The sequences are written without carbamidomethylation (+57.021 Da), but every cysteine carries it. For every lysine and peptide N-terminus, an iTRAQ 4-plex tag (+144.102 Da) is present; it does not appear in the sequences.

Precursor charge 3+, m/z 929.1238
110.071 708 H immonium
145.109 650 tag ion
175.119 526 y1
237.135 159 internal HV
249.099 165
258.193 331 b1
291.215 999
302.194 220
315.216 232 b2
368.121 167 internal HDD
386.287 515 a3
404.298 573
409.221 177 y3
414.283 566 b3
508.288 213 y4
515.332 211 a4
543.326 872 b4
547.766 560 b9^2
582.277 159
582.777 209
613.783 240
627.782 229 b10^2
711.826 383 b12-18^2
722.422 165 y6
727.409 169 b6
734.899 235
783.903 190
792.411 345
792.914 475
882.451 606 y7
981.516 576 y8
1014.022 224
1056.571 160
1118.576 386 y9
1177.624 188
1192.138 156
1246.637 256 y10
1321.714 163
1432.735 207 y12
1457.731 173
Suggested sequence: LGVEPSHDDCVSVQHVCTIVSFR, firm
Modified residues: only the fixed ones
Share of listed intensity explained: 65%
Bond coverage: 16 of 22
Species: Mus musculus
Residues the ladder does not order: P5-S6, H7-D9, S12-V13, T18-I19, S21-F22

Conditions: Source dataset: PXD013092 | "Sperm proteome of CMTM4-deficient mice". The sample comes from Mus musculus. Sample details: material: sperm; itraq mix: Cmtm4 knockout and wild type. Proteins were digested with trypsin. Spectra were acquired on Q Exactive.